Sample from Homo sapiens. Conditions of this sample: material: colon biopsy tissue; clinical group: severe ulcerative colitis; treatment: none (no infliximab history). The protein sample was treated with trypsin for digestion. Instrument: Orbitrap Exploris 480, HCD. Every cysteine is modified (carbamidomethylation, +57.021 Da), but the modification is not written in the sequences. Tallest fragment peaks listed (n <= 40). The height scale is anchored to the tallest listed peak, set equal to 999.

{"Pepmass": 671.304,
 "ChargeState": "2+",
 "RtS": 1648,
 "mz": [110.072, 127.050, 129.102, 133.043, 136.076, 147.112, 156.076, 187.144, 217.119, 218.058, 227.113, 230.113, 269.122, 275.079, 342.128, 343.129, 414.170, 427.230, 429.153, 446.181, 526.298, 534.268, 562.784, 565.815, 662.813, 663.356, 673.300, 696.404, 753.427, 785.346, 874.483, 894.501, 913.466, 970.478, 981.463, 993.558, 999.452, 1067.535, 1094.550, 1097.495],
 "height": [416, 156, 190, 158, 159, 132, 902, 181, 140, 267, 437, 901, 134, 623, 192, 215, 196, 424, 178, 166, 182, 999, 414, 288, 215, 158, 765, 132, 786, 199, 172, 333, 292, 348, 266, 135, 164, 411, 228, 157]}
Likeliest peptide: CGGPGCGGLVTVAH
Estimated confidence: 0.99
Other contenders: -
Modifications: only the fixed ones | Chemical formula: C54H88N18O18S2 | Intensity explained: 57% | Cleavages seen: 10 of 13 | Taxon: Homo sapiens | Measured neutral mass: 1340.593 Da | Peptide ends: one end was not made by the enzyme | Order not shown by the fragments: C1-G2, G8-L9, T11-V12
Annotation: 156.076 -> y1, 227.113 -> y2, 427.230 -> y4, 526.298 -> y5, 696.404 -> y7, 753.427 -> y8, 913.466 -> y9, 970.478 -> y10, 1067.535 -> y11, 534.268 -> y11^2+, 562.784 -> y12^2+, 218.058 -> b2, 275.079 -> b3, 429.153 -> b5, 1097.495 -> b12-18, 133.043 -> a1, 269.122 -> internal GGPG, 110.072 -> imm. H